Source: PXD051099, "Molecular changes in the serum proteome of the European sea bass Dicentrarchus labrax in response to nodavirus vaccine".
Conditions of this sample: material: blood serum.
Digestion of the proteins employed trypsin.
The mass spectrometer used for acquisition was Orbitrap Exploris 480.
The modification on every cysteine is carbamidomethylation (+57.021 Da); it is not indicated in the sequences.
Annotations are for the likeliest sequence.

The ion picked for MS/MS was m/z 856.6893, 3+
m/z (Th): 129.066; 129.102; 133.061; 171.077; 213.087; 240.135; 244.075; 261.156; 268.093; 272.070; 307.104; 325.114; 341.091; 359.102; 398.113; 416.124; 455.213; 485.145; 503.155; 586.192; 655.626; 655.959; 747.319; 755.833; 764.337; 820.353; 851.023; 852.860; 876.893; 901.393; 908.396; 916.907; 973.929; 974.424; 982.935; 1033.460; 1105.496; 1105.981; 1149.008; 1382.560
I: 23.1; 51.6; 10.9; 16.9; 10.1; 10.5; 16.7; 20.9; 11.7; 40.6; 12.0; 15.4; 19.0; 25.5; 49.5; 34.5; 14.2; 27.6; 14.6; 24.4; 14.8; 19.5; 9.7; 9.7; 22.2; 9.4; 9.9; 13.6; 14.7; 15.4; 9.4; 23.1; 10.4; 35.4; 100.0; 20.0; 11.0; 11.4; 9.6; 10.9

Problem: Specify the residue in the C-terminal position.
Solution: Asparagine [N].

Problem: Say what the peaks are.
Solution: 133.061 y1, 213.087 int. PD, 244.075 a2, 261.156 y2, 272.070 b2, 341.091 b3-H2O, 359.102 b3, 398.113 b4-H2O, 416.124 b4, 455.213 int. PDLE, 485.145 b5-H2O, 503.155 b5, 586.192 b6-H2O, 755.833 y12++, 764.337 y6, 820.353 y13++, 851.023 precursor-NH3+++, 876.893 y14++, 901.393 y7, 973.929 y16-H2O++, 974.424 y16-NH3++, 982.935 y16++, 1033.460 y17++, 1149.008 y20++, 1382.560 y11

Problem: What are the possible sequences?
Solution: [-17.0265]-QCSGSTPDLEKSCSFHSCQQKN, probability 99%

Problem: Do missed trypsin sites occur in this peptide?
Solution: No cut occurred after K11 and K21, so the count is 2.